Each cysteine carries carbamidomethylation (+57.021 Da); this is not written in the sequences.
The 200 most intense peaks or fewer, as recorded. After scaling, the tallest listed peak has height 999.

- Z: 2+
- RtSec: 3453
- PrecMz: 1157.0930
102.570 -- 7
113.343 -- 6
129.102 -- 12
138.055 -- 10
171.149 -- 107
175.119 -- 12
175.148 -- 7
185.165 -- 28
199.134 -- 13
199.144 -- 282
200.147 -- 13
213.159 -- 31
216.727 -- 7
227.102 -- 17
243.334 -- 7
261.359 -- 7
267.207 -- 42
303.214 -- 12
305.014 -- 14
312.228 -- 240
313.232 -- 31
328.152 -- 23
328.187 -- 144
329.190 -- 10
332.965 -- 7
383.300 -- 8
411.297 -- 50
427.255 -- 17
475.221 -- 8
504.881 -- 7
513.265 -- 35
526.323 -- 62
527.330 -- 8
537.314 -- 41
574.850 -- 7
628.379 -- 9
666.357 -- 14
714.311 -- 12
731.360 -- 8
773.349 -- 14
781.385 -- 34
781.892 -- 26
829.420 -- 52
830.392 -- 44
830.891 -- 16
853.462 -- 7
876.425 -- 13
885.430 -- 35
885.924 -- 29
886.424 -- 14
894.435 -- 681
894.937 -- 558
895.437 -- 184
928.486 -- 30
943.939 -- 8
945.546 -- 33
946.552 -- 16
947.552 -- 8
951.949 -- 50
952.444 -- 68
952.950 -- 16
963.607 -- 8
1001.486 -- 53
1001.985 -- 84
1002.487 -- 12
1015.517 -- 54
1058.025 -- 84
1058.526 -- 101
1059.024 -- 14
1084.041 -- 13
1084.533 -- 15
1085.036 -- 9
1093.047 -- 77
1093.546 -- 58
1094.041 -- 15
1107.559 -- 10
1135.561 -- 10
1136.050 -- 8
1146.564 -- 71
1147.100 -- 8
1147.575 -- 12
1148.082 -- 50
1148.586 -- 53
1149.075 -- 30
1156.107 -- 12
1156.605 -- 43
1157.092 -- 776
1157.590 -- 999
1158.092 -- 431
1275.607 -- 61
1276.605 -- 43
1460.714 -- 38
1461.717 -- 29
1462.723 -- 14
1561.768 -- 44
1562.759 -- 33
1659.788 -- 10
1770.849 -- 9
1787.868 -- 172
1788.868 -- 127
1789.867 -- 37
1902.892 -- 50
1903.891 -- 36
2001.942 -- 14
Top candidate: VVIVDPETGKEMSVYEAYRK
Conf.: 99%
Modified residues: none
Chemical formula: C103H165N25O33S
Calculated monoisotopic mass: 2312.1722 Da
Error: -0.3 ppm
Intensity explained: 91%
Bonds covered: 16 of 19
Measured neutral mass: 2312.171 Da
Stretches of unproven order: P6-E7, G9-K10, A17-Y18
Peak assignments:
129.102 y1-H2O+
171.149 a2+
185.165 internal VI-CO
199.144 b2+
200.147 b2+ isotope
213.159 internal VI
227.102 internal PE
303.214 y2+
312.228 b3+
313.232 b3+ isotope
328.152 internal PET
328.187 internal IVD
329.190 internal IVD isotope
383.300 a4+
411.297 b4+
427.255 internal VIVD
513.265 internal PETGK
526.323 b5+
527.330 b5+ isotope
537.314 y4+
666.357 y5+
781.385 y13++
781.892 y13++ isotope
829.420 y6+
853.462 b8+
885.430 y15-H2O++
885.924 y15-H2O++ isotope
886.424 y15-H2O++ 2nd isotope
894.435 y15++
894.937 y15++ isotope
895.437 y15++ 2nd isotope
928.486 y7+
951.949 y16++
952.444 y16++ isotope
952.950 y16++ 2nd isotope
1001.486 y17++
1001.985 y17++ isotope
1002.487 y17++ 2nd isotope
1015.517 y8+
1058.025 y18++
1058.526 y18++ isotope
1059.024 y18++ 2nd isotope
1084.041 b19++
1084.533 b19++ isotope
1085.036 b19++ 2nd isotope
1107.559 y19++
1146.564 y9+
1147.575 y9+ isotope
1148.082 parent-H2O++
1148.586 parent-H2O++ isotope
1157.092 parent++
1157.590 parent++ isotope
1158.092 parent++ 2nd isotope
1275.607 y10+
1276.605 y10+ isotope
1460.714 y12+
1461.717 y12+ isotope
1462.723 y12+ 2nd isotope
1561.768 y13+
1562.759 y13+ isotope
1770.849 y15-NH3+
1787.868 y15+
1788.868 y15+ isotope
1789.867 y15+ 2nd isotope
1902.892 y16+
1903.891 y16+ isotope
2001.942 y17+

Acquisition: Taxon: Homo sapiens. Experimental condition: material: kidney tissue; method: LC-MS/MS, Q Exactive HF. The digesting enzyme was trypsin. Tandem mass spectra were obtained by HCD.